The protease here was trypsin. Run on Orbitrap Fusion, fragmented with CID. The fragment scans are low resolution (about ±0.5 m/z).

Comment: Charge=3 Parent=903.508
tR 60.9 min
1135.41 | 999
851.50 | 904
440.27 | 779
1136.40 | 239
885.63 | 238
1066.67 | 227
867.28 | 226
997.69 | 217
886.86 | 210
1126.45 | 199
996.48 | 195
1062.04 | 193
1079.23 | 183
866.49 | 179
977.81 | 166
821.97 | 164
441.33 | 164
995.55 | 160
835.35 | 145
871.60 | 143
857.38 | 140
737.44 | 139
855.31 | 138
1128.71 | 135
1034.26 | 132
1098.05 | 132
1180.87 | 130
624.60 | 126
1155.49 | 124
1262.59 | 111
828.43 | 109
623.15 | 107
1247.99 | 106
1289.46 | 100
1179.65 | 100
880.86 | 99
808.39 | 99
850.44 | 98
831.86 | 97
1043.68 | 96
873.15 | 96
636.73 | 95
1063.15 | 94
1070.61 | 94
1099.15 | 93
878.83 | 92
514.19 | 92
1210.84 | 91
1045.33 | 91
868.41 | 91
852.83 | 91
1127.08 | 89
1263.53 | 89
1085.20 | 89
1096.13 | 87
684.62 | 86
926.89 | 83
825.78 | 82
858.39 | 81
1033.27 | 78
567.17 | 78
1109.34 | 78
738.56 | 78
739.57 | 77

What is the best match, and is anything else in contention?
{"GKTLDEAETIKNTQIAEELALPPVK": "secure"}

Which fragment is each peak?
440.27: y4
441.33: y4 13C
737.44: y7
738.56: y7 13C
821.97: b15^2 or b23^3
857.38: b16^2
866.49: y8
995.55: y9
997.69: y18^2
1033.27: y19^2
1066.67: y10
1098.05: y20^2
1135.41: b21^2
1179.65: y11

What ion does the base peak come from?
m/z 1135.41: b21^2, the first 21 residues (GKTLDEAETIKNTQIAEELAL), charge 2+.